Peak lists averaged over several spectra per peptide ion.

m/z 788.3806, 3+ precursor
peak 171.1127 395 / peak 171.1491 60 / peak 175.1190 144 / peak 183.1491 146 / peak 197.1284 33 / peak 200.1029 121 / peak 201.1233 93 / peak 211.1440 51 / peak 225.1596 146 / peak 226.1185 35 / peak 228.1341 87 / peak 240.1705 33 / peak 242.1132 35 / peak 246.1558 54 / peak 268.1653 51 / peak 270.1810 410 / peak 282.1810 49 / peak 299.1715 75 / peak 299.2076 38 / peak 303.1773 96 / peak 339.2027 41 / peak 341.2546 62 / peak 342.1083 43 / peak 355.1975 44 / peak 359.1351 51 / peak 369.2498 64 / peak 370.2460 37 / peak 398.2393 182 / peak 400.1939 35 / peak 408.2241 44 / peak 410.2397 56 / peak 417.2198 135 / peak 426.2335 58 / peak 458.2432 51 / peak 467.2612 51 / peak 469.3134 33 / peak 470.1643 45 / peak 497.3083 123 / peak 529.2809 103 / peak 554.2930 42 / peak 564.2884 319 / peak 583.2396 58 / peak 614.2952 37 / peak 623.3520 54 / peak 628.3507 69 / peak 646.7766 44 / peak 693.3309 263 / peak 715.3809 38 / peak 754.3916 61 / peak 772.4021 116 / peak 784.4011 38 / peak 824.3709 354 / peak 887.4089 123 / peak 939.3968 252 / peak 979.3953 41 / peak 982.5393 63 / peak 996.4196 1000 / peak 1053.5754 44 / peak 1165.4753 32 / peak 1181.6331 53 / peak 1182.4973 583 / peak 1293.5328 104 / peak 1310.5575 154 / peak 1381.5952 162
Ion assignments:
y1 +R 175.1190
y2 +A 246.1558
y3 +G 303.1773
y4 +N 417.2198
y5 +F 564.2884
y6 +E 693.3309
y7 +M 824.3709
y8 +D 939.3968
y9 +G 996.4196
y10 +W 1182.4973
y11 +Q 1310.5575
y12 +A 1381.5952
b2 +VA 171.1127
b3 +V 270.1810
b4 +V 369.2498
b6 +GA 497.3083
b7 +M 628.3507
b8 +S 715.3809
b9 +G 772.4021
b11 +PI 982.5393
b12 +A 1053.5754
b13 +Q 1181.6331
y4-NH3 400.1939
y9-NH3 979.3953
y10-NH3 1165.4753
y10-NH3²⁺ 583.2396
y11-NH3 1293.5328
y11-H2O²⁺ 646.7766
b9-H2O 754.3916
a4 341.2546
a6 469.3134
PI-CO internal 183.1491
AQ internal 200.1029
PI internal 211.1440
VGA internal 228.1341
SGP internal 242.1132
GPI internal 268.1653
PIA internal 282.1810
GPIA internal 339.2027
SGPI internal 355.1975
WGD internal 359.1351
PIAQ internal 410.2397
Putative peptide: VAVVGAMSGPIAQWGDMEFNGAR
Conf.: 0.99
Theoretical neutral mass: 2362.1198 Da; Share of listed intensity explained: 81%; Protein's organism: Escherichia coli; Order not shown by the fragments: V1-A2, G5-A6, P10-I11

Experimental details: Species of origin: Escherichia coli. Peptide fragmentation: HCD.